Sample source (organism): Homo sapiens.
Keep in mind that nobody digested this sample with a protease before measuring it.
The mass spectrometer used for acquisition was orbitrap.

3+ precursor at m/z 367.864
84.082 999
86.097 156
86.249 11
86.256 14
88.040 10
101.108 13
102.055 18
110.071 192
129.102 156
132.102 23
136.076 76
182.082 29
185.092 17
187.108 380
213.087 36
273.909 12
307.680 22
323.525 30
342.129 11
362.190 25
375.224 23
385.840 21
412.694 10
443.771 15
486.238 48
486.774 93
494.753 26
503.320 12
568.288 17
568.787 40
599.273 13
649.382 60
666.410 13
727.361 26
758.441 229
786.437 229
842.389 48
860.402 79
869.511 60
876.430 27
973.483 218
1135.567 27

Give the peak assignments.
84.082: immonium K-NH3, 86.097: immonium L/I, 88.040: immonium D, 101.108: a1+, 102.055: immonium E, 132.102: y1+, 307.680: y5-H2O++, 362.190: p-NH3+++, 375.224: y3+, 503.320: y4+, 599.273: b5+, 727.361: b6+, 876.430: y7+, 973.483: y8+

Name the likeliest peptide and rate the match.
{"KPDEEKKDL": 0.90, "KPSVGEEKDI": 0.05}
The fragments do not clearly separate these candidates.

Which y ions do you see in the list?
y1, y3, y4, y7 and y8.